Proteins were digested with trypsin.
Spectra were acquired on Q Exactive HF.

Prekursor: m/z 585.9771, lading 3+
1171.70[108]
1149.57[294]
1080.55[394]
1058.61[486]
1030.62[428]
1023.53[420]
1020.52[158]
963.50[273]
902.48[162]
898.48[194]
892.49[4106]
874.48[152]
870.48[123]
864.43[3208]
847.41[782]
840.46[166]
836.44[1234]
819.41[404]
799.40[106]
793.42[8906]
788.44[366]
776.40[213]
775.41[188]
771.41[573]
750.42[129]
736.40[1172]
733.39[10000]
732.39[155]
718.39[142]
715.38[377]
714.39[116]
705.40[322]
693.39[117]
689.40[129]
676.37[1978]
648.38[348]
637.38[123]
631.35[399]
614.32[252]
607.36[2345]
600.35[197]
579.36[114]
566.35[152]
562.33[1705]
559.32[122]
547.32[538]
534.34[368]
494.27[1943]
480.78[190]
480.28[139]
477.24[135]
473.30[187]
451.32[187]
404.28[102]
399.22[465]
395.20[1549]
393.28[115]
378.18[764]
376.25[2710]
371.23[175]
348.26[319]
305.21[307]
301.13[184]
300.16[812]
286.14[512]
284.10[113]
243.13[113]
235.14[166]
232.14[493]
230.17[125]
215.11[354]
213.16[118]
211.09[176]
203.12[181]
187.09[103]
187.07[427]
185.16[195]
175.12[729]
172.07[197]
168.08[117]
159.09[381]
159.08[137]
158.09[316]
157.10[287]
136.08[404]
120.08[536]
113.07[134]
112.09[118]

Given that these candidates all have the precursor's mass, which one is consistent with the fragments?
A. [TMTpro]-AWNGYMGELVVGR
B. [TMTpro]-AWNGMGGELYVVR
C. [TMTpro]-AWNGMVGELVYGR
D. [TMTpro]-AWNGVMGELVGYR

C, which is [TMTpro]-AWNGMVGELVYGR. Looking at matched b and y ions, we get 8 for A, 9 for B, 18 for C and 15 for D.

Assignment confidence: 99%
Peak labels: 175.12: y1 | 232.14: y2 | 395.20: y3 | 494.27: y4 | 607.36: y5 | 736.40: y6 | 793.42: y7 | 892.49: y8 | 1023.53: y9 | 1080.55: y10 | 376.25: b1 | 562.33: b2 | 676.37: b3 | 733.39: b4 | 864.43: b5 | 963.50: b6 | 1020.52: b7 | 1149.57: b8 | 158.09: y1-NH3 | 215.11: y2-NH3 | 378.18: y3-NH3 | 477.24: y4-NH3 | 718.39: y6-H2O | 775.41: y7-H2O | 776.40: y7-NH3 | 874.48: y8-H2O | 715.38: b4-H2O | 847.41: b5-NH3 | 348.26: a1 | 534.34: a2 | 648.38: a3 | 705.40: a4 | 836.44: a5 | 157.10: internal-VG | 159.08: internal-GE-CO | 172.07: internal-NG | 185.16: internal-LV-CO | 187.07: internal-GE | 213.16: internal-LV | 243.13: internal-EL | 286.14: internal-VGE | 300.16: internal-GEL | 301.13: internal-WN | 399.22: internal-VGEL | 112.09: imm R-NH3 | 136.08: imm Y | 159.09: imm W | 305.21: intact tag